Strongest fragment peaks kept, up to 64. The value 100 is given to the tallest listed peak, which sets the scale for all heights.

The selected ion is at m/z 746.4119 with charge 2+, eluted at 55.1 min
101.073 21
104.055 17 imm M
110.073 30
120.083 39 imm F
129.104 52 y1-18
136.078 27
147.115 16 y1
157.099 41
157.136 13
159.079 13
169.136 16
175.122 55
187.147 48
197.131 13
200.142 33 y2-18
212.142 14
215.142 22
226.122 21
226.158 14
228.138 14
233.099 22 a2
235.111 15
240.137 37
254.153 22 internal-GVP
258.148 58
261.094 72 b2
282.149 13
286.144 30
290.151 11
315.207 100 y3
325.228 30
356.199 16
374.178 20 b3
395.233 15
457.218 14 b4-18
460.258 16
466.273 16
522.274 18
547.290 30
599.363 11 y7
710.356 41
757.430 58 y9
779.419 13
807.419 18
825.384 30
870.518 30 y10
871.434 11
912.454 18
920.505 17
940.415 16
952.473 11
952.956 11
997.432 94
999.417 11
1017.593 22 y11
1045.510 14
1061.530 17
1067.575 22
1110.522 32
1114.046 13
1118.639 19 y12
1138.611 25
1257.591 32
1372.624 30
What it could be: {"MELTFLGTGAGVPAK": "secure"}
Mods: none | Chemical formula: C67H110N16O20S | Calculated mass: 1490.7803 Da | Matched intensity: 32% | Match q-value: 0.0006 | From protein: Ribonuclease Z (rnz, A0A1D2LRT5) | Protein positions: 1-15 | Taxon: Brochothrix thermosphacta | Residues the ladder does not order: M1-E2, G7-T8, G9-V12, P13-A14
Another precursor seems to contribute: NLQAFLTDETLTK, 2+, precursor 747.41. Ions: 228.138 (b2), 356.199 (b3), 807.419 (y7), 920.505 (y8), 1067.575 (y9), 1138.611 (y10)

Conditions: Proteins were proteolysed with trypsin. Instrument: Q Exactive HF-X (fragmentation by HCD).